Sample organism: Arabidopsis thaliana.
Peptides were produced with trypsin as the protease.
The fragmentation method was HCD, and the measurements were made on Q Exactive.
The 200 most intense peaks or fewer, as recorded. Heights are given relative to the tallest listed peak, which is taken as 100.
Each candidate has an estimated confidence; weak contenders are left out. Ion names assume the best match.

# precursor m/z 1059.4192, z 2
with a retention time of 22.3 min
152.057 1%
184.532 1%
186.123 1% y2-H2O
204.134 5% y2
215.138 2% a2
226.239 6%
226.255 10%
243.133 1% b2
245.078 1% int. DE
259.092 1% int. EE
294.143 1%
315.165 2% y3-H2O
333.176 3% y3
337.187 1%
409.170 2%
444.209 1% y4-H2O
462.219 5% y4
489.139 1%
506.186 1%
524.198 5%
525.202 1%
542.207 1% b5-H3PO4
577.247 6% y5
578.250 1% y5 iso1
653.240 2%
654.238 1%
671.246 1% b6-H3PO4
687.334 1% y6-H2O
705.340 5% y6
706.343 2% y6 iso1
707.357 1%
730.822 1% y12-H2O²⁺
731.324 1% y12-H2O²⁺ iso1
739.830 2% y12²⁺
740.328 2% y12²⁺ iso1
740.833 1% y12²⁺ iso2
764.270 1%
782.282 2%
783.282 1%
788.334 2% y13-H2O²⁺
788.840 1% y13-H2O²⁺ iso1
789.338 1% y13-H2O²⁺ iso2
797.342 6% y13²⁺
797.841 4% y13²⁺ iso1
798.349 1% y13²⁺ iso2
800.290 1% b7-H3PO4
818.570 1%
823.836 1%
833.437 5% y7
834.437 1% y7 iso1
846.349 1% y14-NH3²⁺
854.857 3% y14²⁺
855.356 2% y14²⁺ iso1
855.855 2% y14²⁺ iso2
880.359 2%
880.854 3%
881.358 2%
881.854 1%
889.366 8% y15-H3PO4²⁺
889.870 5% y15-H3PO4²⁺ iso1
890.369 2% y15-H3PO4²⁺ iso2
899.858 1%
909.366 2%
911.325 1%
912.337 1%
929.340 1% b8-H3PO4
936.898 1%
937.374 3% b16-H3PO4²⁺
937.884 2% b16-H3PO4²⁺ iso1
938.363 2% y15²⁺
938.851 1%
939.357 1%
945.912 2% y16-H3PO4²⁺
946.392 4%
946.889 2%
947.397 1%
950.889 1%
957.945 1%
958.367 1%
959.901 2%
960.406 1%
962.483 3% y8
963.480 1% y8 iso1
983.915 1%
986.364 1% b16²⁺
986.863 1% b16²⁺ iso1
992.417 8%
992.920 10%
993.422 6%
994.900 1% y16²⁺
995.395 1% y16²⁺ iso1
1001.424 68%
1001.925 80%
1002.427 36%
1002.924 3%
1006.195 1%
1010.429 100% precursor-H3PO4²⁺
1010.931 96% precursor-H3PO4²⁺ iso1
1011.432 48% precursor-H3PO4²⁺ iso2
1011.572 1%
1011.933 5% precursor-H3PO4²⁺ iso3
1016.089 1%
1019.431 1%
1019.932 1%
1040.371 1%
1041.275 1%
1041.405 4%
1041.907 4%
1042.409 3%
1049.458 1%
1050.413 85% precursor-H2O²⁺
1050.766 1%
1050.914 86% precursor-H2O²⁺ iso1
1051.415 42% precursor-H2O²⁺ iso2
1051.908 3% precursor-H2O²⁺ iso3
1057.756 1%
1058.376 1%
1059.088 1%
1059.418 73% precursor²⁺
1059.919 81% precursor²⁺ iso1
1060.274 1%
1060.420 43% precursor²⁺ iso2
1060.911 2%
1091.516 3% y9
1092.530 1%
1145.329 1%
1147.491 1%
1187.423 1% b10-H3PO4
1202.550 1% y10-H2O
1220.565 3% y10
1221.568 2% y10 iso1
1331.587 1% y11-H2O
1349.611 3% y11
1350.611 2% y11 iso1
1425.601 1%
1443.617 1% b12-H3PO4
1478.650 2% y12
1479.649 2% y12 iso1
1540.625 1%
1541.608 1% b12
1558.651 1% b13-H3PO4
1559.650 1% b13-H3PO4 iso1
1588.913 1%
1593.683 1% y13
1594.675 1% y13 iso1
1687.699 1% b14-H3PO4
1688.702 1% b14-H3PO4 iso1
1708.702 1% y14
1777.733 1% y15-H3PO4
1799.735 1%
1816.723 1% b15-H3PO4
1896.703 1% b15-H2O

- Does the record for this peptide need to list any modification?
  Yes. Mods: phosphorylation on S3.

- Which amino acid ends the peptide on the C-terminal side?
  Lysine, written K.

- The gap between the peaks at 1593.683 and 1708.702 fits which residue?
  The separation is 115.019, consistent with aspartate (D) at residue mass 115.027.

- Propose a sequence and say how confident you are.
  1. EIS[Phospho]DDEEEEEKKDEEGK 99%

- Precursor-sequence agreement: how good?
  Error in ppm: +1.4 (calculated m/z 1059.4177).